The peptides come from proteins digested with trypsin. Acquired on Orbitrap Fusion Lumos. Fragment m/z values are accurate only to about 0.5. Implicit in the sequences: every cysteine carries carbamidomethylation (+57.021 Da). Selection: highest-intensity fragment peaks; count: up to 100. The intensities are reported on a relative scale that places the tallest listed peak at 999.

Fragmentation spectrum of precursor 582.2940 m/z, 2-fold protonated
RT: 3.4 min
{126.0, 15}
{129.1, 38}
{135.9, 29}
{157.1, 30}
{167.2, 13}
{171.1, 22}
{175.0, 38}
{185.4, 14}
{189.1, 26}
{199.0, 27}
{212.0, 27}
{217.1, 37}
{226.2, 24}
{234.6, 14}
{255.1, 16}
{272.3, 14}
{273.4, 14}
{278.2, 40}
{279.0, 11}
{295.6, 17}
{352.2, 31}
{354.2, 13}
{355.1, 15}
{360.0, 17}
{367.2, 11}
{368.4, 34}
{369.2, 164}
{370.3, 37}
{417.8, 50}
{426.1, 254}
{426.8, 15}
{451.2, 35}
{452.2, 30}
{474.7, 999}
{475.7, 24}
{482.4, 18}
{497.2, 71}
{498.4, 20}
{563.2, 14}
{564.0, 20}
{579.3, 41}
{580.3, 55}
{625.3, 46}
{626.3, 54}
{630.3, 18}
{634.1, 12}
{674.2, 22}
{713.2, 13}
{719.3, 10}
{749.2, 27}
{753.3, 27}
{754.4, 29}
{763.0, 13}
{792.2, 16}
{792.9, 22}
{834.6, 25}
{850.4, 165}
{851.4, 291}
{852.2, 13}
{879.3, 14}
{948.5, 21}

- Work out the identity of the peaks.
  y1-H2O (157.1), y1 (175.0), a2 (189.1), b2-H2O (199.0), b2 (217.1), y3-NH3 (352.2), y3 (369.2), y3 isotope (370.3), y7++ (426.1), y8++ (474.7), y4 (497.2), y4 isotope (498.4), y5 (625.3), y6 (753.3), y7 (850.4)

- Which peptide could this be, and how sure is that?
  ESPPQQQPPR
Confidence in the match: 0.99

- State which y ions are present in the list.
  y1, y3, y4, y5, y6, y7 and y8.

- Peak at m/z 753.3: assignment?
  The m/z 753.3 peak is y6, meaning the last 6 residues (QQQPPR), charge 1+.

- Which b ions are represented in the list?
  b2.